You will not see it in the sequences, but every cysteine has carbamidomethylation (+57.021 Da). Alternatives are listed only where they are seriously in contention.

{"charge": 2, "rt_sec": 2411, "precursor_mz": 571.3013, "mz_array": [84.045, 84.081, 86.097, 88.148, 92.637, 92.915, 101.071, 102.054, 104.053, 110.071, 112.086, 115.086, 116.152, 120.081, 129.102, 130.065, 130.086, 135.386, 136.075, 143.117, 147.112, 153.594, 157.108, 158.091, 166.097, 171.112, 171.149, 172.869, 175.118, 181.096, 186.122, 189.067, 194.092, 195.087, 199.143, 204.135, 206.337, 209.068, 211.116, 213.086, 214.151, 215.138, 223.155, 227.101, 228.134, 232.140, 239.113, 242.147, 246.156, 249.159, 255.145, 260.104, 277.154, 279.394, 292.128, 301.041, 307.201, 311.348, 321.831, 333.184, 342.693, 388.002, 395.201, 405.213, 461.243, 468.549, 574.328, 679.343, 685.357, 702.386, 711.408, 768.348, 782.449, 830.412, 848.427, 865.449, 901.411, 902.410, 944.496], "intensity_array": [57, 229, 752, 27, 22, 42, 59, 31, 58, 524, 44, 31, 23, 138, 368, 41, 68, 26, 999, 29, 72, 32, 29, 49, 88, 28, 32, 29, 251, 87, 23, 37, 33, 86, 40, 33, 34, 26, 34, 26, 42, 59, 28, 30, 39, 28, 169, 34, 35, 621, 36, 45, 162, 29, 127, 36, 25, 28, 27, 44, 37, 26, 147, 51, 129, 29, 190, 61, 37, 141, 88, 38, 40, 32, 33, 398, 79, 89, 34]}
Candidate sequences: {"YIYQLQSAR": "99%"}
Explained intensity: 54% | Bonds covered: 7 of 8 | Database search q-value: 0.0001 | Protein match: HD/PDEase domain-containing protein (NITMOv2_3545, A0A0K2GH56) | Organism: Nitrospira moscoviensis | Order taken from the database: Y1-I2
Fragment assignments:
immonium Q-NH3 84.05
immonium L/I 86.10
immonium Q 101.07
immonium R-NH3 112.09
immonium Y 136.08
y1-H2O+ 157.11
y1-NH3+ 158.09
y1+ 175.12
int(QL) 242.15
y2+ 246.16
a2+ 249.16
b2+ 277.15
int(YQ) 292.13
y3+ 333.18
y6-H2O++ 342.69
int(IYQ) 405.21
y4+ 461.24
y5+ 574.33
y6-NH3+ 685.36
y6+ 702.39
y7-NH3+ 848.43
y7+ 865.45

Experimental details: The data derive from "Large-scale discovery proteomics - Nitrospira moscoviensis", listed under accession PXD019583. The sample under study is from Nitrospira moscoviensis. Conditions of this sample: run type: fraction series; strain: M-1; genome: NZ_CP011801.1; material: cells; medium: NOB mineral salts medium with nitrite; setting: membrane bioreactor, steady state; extract: soluble protein fraction, high pH reversed-phase fractionated; fraction: high pH fraction 4. Enzymatic digestion was performed using trypsin. Measured on Q Exactive.